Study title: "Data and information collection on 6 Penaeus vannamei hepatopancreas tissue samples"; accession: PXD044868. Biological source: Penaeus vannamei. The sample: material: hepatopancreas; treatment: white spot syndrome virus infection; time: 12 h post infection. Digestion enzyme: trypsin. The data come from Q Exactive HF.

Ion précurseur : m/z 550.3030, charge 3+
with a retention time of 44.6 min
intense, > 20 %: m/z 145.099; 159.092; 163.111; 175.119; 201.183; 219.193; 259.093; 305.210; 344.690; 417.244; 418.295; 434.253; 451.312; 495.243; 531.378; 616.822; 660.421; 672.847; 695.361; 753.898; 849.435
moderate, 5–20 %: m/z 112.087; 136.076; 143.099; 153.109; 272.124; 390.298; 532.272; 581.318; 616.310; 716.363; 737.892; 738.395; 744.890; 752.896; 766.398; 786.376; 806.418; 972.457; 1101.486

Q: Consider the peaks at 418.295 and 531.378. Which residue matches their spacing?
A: Between the peaks lies a gap of 113.083, matching leucine or isoleucine (L/I), for which the residue mass is 113.084.

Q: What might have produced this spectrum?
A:
  (itraq8)-IIEWDRDLER [almost certain]

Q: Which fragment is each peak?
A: 175.119 = y1+, 418.295 = b1+, 344.690 = y5++, 495.243 = y7++, 417.244 = y3+, 159.092 = Imm-W, 660.421 = b3+, 305.210 = whole tag, 531.378 = b2+, 738.395 = b9++ isotope, 616.310 = y9++, 532.272 = y4+, 786.376 = y6-NH3+, 737.892 = b9++, 112.087 = Imm-R-NH3, 972.457 = y7-NH3+, 390.298 = a1+, 1101.486 = y8-NH3+

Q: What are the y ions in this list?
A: y1, y3, y4, y5, y7 and y9.

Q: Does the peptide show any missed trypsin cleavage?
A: n = 1; after R6.